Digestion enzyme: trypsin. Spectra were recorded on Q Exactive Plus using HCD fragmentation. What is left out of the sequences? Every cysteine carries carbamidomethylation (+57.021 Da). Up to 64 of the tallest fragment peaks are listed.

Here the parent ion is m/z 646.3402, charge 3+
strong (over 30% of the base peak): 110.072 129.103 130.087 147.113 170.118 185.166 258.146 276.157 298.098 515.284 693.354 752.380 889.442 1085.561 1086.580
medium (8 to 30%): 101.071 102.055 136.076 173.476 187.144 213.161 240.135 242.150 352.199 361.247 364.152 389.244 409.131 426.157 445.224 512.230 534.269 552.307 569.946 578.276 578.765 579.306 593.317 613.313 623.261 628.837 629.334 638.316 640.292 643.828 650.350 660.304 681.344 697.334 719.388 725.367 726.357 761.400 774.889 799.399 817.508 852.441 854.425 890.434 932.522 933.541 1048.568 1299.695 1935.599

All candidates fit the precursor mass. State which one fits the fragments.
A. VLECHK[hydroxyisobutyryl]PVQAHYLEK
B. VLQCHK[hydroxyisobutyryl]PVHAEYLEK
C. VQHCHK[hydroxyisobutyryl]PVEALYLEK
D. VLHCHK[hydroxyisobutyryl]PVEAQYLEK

The answer is B, VLQCHK[hydroxyisobutyryl]PVHAEYLEK.

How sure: 0.90
Ions assigned: 147.113 is y1 +K | 276.157 is y2 +E | 389.244 is y3 +L | 552.307 is y4 +Y | 681.344 is y5 +E | 752.380 is y6 +A | 889.442 is y7 +H | 445.224 is y7++ | 1085.561 is y9 +PV | 1299.695 is y10 +K[hydroxyisobutyryl] | 650.350 is y10++ | 613.313 is y14+++ | 213.161 is b2 +VL | 638.316 is b5 +QCH | 852.441 is b6 +K[hydroxyisobutyryl] | 1048.568 is b8 +PV | 593.317 is b9++ +H | 628.837 is b10++ +A | 693.354 is b11++ +E | 774.889 is b12++ +Y | 129.103 is y1-H2O | 130.087 is y1-NH3 | 258.146 is y2-H2O | 854.425 is y13-NH3++ | 185.166 is a2 | 242.150 is int. LQ | 298.098 is int. CH | 352.199 is int. HK[hydroxyisobutyryl] | 364.152 is int. AEY | 426.157 is int. QCH | 512.230 is int. CHK[hydroxyisobutyryl] | 534.269 is int. PVHAE | 640.292 is int. QCHK[hydroxyisobutyryl] | 697.334 is int. PVHAEY | 101.071 is Imm-Q | 102.055 is Imm-E | 110.072 is Imm-H | 136.076 is Imm-Y | 629.334 is b10++ iso1